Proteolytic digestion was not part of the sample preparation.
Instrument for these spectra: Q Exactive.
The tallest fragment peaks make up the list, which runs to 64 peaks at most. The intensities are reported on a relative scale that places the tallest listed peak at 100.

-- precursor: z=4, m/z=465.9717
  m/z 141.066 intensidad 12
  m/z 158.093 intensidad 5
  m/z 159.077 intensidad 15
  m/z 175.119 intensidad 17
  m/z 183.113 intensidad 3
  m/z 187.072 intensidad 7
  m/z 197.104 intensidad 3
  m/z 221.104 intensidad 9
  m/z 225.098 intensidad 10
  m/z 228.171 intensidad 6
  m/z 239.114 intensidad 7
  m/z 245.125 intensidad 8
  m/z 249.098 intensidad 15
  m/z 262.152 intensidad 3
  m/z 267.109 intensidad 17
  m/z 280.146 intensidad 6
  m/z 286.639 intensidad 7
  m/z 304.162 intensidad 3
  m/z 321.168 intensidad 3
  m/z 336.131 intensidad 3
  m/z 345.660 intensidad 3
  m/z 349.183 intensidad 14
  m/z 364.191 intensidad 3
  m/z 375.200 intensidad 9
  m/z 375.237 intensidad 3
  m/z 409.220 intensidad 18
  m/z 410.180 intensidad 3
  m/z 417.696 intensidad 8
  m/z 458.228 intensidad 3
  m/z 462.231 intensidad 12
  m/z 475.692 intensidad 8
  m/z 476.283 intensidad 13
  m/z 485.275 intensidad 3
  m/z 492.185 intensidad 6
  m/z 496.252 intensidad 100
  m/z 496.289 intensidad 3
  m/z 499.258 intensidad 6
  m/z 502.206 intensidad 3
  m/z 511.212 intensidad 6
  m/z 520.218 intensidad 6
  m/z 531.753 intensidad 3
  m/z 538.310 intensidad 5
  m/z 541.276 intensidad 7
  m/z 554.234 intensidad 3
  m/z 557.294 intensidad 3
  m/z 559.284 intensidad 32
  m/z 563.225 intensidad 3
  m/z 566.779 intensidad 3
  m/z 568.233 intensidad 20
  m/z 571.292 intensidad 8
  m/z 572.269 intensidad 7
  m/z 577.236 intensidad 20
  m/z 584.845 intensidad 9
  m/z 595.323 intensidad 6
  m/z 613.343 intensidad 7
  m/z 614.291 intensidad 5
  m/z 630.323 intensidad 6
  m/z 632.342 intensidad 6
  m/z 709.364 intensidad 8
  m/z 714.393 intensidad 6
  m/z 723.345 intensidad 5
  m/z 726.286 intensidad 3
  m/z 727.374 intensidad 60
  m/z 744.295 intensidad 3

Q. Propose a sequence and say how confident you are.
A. EHQDAYHSANLVFSRS, 99%

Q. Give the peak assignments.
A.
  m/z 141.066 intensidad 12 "internal-SA-H2O"
  m/z 158.093 intensidad 5 "unassigned"
  m/z 159.077 intensidad 15 "internal-SA"
  m/z 175.119 intensidad 17 "unassigned"
  m/z 183.113 intensidad 3 "unassigned"
  m/z 187.072 intensidad 7 "internal-DA"
  m/z 197.104 intensidad 3 "internal-HS-CO"
  m/z 221.104 intensidad 9 "unassigned"
  m/z 225.098 intensidad 10 "internal-HS"
  m/z 228.171 intensidad 6 "unassigned"
  m/z 239.114 intensidad 7 "a2"
  m/z 245.125 intensidad 8 "y2-NH3"
  m/z 249.098 intensidad 15 "b2-H2O"
  m/z 262.152 intensidad 3 "y2"
  m/z 267.109 intensidad 17 "b2"
  m/z 280.146 intensidad 6 "unassigned"
  m/z 286.639 intensidad 7 "unassigned"
  m/z 304.162 intensidad 3 "unassigned"
  m/z 321.168 intensidad 3 "unassigned"
  m/z 336.131 intensidad 3 "unassigned"
  m/z 345.660 intensidad 3 "unassigned"
  m/z 349.183 intensidad 14 "y3"
  m/z 364.191 intensidad 3 "unassigned"
  m/z 375.200 intensidad 9 "unassigned"
  m/z 375.237 intensidad 3 "unassigned"
  m/z 409.220 intensidad 18 "unassigned"
  m/z 410.180 intensidad 3 "internal-HSAN"
  m/z 417.696 intensidad 8 "unassigned"
  m/z 458.228 intensidad 3 "unassigned"
  m/z 462.231 intensidad 12 "unassigned"
  m/z 475.692 intensidad 8 "b8-H2O 2+"
  m/z 476.283 intensidad 13 "unassigned"
  m/z 485.275 intensidad 3 "unassigned"
  m/z 492.185 intensidad 6 "b4-H2O"
  m/z 496.252 intensidad 100 "y4"
  m/z 496.289 intensidad 3 "unassigned"
  m/z 499.258 intensidad 6 "unassigned"
  m/z 502.206 intensidad 3 "unassigned"
  m/z 511.212 intensidad 6 "b9-H2O 2+"
  m/z 520.218 intensidad 6 "b9 2+"
  m/z 531.753 intensidad 3 "unassigned"
  m/z 538.310 intensidad 5 "unassigned"
  m/z 541.276 intensidad 7 "unassigned"
  m/z 554.234 intensidad 3 "unassigned"
  m/z 557.294 intensidad 3 "unassigned"
  m/z 559.284 intensidad 32 "y10 2+"
  m/z 563.225 intensidad 3 "b5-H2O"
  m/z 566.779 intensidad 3 "unassigned"
  m/z 568.233 intensidad 20 "b10-H2O 2+"
  m/z 571.292 intensidad 8 "unassigned"
  m/z 572.269 intensidad 7 "unassigned"
  m/z 577.236 intensidad 20 "b10 2+"
  m/z 584.845 intensidad 9 "unassigned"
  m/z 595.323 intensidad 6 "y5"
  m/z 613.343 intensidad 7 "unassigned"
  m/z 614.291 intensidad 5 "unassigned"
  m/z 630.323 intensidad 6 "unassigned"
  m/z 632.342 intensidad 6 "unassigned"
  m/z 709.364 intensidad 8 "unassigned"
  m/z 714.393 intensidad 6 "unassigned"
  m/z 723.345 intensidad 5 "unassigned"
  m/z 726.286 intensidad 3 "b6-H2O"
  m/z 727.374 intensidad 60 "unassigned"
  m/z 744.295 intensidad 3 "b6"

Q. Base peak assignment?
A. m/z 496.252 is assigned as y4, that is, the last 4 residues (FSRS), charge 1+.

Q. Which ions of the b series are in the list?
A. b2, b6, b9 and b10.

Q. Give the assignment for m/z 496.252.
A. mz=496.252; ion=y4; description=the last 4 residues (FSRS), charge 1+

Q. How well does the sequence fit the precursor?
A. theoretical_mz=465.9710; error=+1.4 ppm.